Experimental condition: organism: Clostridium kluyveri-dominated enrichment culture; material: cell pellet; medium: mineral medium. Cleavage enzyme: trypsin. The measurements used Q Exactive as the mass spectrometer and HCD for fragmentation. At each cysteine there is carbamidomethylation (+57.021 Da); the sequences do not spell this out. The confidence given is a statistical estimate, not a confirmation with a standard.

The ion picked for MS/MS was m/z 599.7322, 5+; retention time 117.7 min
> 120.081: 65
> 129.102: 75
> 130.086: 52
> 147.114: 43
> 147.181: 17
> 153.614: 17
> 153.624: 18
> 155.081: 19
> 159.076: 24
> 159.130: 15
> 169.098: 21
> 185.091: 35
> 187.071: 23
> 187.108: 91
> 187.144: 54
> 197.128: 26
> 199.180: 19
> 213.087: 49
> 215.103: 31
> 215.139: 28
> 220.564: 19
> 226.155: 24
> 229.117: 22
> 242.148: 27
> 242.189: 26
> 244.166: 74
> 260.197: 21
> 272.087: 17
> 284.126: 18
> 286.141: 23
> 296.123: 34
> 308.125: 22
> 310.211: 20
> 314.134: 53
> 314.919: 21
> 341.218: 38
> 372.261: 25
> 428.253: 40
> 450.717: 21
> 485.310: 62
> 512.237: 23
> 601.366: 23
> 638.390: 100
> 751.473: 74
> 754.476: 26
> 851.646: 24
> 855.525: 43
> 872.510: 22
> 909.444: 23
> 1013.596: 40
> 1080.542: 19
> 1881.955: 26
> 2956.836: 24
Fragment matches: 147.114 is y1; 244.166 is y2; 372.261 is y3; 855.525 is y7; 1013.596 is y9; 242.189 is b2; 428.253 is b4; 638.390 is b6; 751.473 is b7; 129.102 is y1-H2O; 130.086 is y1-NH3; 226.155 is y2-H2O; 284.126 is internal DAP; 296.123 is internal TPD-H2O; 314.134 is internal TPD
Best hit: KLDAPILLTTPDTLSSDAESAIEQLKPK
Confidence: 0.90
Theoretical neutral mass: 2993.6172 Da; Precursor mass error: +2.5 ppm; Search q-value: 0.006; Measured neutral mass: 2993.625 Da